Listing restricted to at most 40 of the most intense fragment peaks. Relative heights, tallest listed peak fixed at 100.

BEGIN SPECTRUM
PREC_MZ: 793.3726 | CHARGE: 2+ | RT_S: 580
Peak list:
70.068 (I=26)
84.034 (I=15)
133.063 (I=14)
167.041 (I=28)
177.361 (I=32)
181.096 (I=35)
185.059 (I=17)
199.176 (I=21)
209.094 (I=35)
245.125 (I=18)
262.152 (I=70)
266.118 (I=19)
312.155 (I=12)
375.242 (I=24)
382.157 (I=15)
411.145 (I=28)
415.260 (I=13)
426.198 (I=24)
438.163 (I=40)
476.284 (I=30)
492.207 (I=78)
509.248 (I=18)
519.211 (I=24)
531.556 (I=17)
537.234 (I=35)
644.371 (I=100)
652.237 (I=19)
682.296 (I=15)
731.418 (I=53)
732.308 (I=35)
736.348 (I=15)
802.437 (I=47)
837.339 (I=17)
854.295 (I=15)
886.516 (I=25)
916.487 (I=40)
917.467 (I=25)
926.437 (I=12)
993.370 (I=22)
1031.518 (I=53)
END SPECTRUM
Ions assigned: 262.152 [y2], 375.242 [y3], 476.284 [y4], 644.371 [y6], 731.418 [y7], 802.437 [y8], 916.487 [y9], 1031.518 [y10], 245.125 [y2-NH3], 209.094 [b2-H2O], 438.163 [b4-H2O], 537.234 [b5-H2O], 837.339 [b8-H2O], 426.198 [internal PDNV], 70.068 [imm(P)]
Sequences that fit:
* EPDNVDNASPATISR, high
Modifications: none; Theoretical neutral mass: 1584.7380 Da; Precursor error: -4.6 ppm; Bond coverage: 8 of 14; Organism: Apis mellifera; Termini: one end was not made by the enzyme

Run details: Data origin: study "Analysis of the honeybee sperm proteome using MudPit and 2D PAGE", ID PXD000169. The specimen is from Apis mellifera. Conditions of this sample: material: sperm; time: adult male, 2-3 weeks after emergence; method: MudPIT, strong cation exchange then C18, Agilent QTOF. The proteins underwent trypsin digestion.